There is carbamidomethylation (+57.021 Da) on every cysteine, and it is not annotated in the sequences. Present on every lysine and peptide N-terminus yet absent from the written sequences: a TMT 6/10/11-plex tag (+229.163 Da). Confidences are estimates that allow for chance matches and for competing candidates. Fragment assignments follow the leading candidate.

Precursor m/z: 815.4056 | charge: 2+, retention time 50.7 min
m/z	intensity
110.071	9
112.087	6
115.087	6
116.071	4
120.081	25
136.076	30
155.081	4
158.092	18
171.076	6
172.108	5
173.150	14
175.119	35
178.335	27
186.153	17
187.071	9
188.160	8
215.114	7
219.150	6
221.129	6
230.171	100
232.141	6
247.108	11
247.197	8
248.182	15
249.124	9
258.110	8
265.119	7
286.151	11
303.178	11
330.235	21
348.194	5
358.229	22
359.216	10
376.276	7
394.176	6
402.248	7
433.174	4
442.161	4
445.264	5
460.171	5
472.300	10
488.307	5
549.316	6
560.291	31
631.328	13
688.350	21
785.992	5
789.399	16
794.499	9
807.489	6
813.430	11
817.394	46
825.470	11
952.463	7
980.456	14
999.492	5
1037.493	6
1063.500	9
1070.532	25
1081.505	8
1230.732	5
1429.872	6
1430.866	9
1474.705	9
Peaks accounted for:
  175.119 y1
  232.141 y2
  303.178 y3
  402.248 y4
  549.316 y5
  813.430 y7
  999.492 y9
  1070.532 y10
  358.229 b1
  445.264 b2
  560.291 b3
  631.328 b4
  688.350 b5
  817.394 b6
  980.456 b7
  1081.505 b8
  158.092 y1-NH3
  215.114 y2-NH3
  286.151 y3-NH3
  1063.500 b8-H2O
  330.235 a1
  789.399 a6
  952.463 a7
  187.071 DA internal
  221.129 TF-CO internal
  247.108 YT-H2O internal
  249.124 TF internal
  258.110 AGE internal
  265.119 YT internal
  348.194 TFV internal
  112.087 imm. R-NH3
  120.081 imm. F
  136.076 imm. Y
  230.171 tag ion
Matches:
  QSDAGEYTFVAGR [0.99]
Mods: only the fixed ones; Monoisotopic mass: 1628.7997 Da; Intensity explained: 70%; Backbone bonds with an ion: 12 of 12; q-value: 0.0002; Source protein: Titin (TTN, Q8WZ42); Organism: Homo sapiens; Observed mass: 1628.797 Da

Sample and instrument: Source species: Homo sapiens. Recorded for this sample: material: lower extremity artery. The enzyme used for digestion was trypsin. Run on TripleTOF 5600, fragmented with HCD.